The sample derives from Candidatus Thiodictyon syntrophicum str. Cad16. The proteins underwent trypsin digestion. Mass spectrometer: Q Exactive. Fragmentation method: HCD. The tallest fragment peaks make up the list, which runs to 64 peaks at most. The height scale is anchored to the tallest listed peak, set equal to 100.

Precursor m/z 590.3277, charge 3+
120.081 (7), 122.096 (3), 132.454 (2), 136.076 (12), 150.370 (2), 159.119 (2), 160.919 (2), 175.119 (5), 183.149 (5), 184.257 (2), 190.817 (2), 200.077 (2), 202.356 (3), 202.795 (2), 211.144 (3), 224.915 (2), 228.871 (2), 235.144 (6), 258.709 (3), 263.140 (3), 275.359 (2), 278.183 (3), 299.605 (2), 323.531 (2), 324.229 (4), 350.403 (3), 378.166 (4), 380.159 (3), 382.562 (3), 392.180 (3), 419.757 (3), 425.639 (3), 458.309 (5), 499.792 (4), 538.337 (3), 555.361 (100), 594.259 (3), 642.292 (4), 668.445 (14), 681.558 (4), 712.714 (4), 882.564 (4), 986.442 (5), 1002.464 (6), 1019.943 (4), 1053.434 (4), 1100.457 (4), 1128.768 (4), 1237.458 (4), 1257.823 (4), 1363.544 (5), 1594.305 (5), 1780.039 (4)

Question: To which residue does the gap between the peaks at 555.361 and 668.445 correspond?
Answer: Difference 113.084, in line with leucine or isoleucine (L/I) (residue mass 113.084).

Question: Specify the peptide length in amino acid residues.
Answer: A total of 15 residues.

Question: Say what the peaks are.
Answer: 175.119: y_1 +R, 458.309: y_4 +ILG, 555.361: y_5 +P, 278.183: y_5++, 668.445: y_6 +L, 263.140: b_2 +VY, 378.166: b_3 +D, 1002.464: b_8, 538.337: y_5-NH3, 235.144: a_2, 183.149: int(LP-CO), 211.144: int(LP), 324.229: int(LPI), 392.180: int(YDL), 120.081: immonium F, 136.076: immonium Y

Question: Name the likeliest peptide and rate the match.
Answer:
- VYDLYSFNVLPILGR: 99%

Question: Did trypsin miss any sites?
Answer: Zero missed sites.

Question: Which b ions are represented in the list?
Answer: b2, b3 and b8.

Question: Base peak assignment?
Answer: Peak at m/z 555.361, assigned y_5: the last 5 residues (PILGR), charge 1+.

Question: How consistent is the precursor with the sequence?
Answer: The calculated m/z equals 590.3259; accordingly, the error equals +3.0 ppm.